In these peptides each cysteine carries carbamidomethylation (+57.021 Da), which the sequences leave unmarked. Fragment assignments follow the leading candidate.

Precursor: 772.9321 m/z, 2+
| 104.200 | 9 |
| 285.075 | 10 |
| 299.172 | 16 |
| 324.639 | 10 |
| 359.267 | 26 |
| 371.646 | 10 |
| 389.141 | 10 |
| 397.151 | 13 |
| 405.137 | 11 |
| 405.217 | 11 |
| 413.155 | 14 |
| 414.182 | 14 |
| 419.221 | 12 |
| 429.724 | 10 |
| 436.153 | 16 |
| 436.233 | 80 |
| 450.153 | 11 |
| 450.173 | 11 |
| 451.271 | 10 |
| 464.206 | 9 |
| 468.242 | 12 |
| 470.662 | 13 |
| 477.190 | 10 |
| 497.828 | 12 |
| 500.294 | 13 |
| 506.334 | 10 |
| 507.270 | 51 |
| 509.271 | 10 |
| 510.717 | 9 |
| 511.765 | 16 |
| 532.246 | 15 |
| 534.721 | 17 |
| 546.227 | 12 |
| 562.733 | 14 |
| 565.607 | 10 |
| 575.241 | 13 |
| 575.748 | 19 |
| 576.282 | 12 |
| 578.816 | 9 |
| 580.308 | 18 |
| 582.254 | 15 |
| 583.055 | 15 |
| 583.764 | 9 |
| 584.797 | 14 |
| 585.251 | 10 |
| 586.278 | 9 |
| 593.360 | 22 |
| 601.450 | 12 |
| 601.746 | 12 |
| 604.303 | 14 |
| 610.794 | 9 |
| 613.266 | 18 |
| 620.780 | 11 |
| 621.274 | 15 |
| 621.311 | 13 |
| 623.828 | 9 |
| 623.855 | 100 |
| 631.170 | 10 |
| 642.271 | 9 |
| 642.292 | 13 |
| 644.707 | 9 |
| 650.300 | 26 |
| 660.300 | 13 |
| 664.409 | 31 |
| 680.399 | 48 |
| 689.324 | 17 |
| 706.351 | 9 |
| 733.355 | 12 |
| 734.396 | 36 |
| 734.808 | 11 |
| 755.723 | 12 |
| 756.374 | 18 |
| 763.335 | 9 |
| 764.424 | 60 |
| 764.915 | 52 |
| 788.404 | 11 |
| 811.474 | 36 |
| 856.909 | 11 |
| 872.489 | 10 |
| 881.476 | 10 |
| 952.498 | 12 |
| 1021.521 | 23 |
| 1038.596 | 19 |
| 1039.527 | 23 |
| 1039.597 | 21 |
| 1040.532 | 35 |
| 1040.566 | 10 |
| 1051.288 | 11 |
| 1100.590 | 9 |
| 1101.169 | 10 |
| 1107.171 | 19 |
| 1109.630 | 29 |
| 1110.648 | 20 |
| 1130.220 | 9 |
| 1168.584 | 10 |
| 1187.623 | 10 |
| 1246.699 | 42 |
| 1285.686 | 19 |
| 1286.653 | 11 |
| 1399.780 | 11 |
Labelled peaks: {"359.267": "y3 +VLK", "506.334": "y4 +F", "593.360": "y5 +S", "664.409": "y6 +A", "811.474": "y7 +F", "1038.596": "y9 +NL", "1109.630": "y10 +A", "1246.699": "y11 +H", "623.855": "y11++", "680.399": "y12++ +I", "299.172": "b3 +NAI", "436.233": "b4 +H", "507.270": "b5 +A", "621.311": "b6 +N", "734.396": "b7 +L", "881.476": "b8 +F", "952.498": "b9 +A", "1039.527": "b10 +S", "1285.686": "b12 +FV", "468.242": "b9-NH3++", "1021.521": "b10-H2O", "511.765": "b10-NH3++", "1168.584": "b11-H2O", "584.797": "b11-H2O++", "764.424": "precursor-NH3++", "405.217": "internal-ASFV", "1039.597": "y9 isotope"}
Best match: NAIHANLFASFVLK (99%)
Chemical formula: C73H113N19O18
Calculated monoisotopic mass: 1543.8511 Da
Intensity explained: 45%
Taxon: Homo sapiens
Measured neutral mass: 1543.850 Da
Residues whose order the peaks leave open: N1-A2, L13-K14

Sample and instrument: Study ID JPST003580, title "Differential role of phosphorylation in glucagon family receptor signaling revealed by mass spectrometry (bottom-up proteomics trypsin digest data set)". The sample comes from Homo sapiens. The sample: strain: FreeStyle 293-F; material: cells; treatment: vehicle (DMSO); time: 10 min. Protein digestion was performed with trypsin.